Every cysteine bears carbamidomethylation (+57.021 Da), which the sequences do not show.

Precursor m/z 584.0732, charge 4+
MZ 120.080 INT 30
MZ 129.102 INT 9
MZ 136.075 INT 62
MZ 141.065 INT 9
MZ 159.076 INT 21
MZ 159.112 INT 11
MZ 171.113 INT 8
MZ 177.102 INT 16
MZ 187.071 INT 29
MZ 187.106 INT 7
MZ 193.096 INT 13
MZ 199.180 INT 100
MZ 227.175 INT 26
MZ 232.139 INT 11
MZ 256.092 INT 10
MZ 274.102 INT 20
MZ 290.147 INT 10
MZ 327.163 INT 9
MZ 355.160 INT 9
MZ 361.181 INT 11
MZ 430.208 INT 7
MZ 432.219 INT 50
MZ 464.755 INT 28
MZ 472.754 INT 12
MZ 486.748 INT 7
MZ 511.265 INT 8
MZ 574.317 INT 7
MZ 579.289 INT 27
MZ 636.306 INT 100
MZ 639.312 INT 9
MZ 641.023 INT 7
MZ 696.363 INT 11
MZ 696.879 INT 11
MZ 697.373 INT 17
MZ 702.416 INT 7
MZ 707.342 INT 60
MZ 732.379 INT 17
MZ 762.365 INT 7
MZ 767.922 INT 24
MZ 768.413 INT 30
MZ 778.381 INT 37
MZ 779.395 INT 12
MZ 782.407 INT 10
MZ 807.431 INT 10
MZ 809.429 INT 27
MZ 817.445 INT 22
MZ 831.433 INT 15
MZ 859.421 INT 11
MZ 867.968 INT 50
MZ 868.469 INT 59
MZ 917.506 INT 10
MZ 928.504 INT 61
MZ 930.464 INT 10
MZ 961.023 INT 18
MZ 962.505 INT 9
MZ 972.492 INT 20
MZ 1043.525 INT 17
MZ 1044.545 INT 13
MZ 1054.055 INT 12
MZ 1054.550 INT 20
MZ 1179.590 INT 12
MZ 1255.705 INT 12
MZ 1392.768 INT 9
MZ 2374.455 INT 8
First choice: IIGESVTVAAHDVIPEKLNAEK (0.99)
Modified residues: none; Elemental formula: C103H173N27O34; Precursor mass error: -0.1 ppm; Share of listed intensity explained: 39%; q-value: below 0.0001; Protein: Guanyl-specific ribonuclease pgl-3 (pgl-3, G5EBV6); Precursor neutral mass: 2332.264 Da; Order taken from the database: G3-E4, D12-I14, P15-E16, L18-K22
Labelled peaks:
m/z 129.102: y1-H2O
m/z 199.180: a2
m/z 227.175: b2
m/z 256.092: int(GES-H2O)
m/z 274.102: int(GES)
m/z 464.755: y8²⁺
m/z 574.317: y5
m/z 641.023: y18³⁺
m/z 696.879: y12²⁺
m/z 702.416: y6
m/z 767.922: y14²⁺
m/z 807.431: b16-H2O²⁺
m/z 817.445: y15²⁺
m/z 867.968: y16²⁺
m/z 868.469: y16²⁺ 13C
m/z 917.506: y17²⁺
m/z 928.504: y8
m/z 961.023: y18²⁺
m/z 1054.055: y20²⁺
m/z 1054.550: y20²⁺ 13C
m/z 1255.705: y11
m/z 1392.768: y12

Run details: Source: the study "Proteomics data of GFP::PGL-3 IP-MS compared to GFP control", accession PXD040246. The sample was prepared from Caenorhabditis elegans. Conditions of this sample: material: embryos; treatment: heat stress (26 °C); extract: GFP-Trap immunoprecipitation. Digestion: trypsin. The instrument in this experiment was Orbitrap Exploris 480; ions were fragmented by HCD.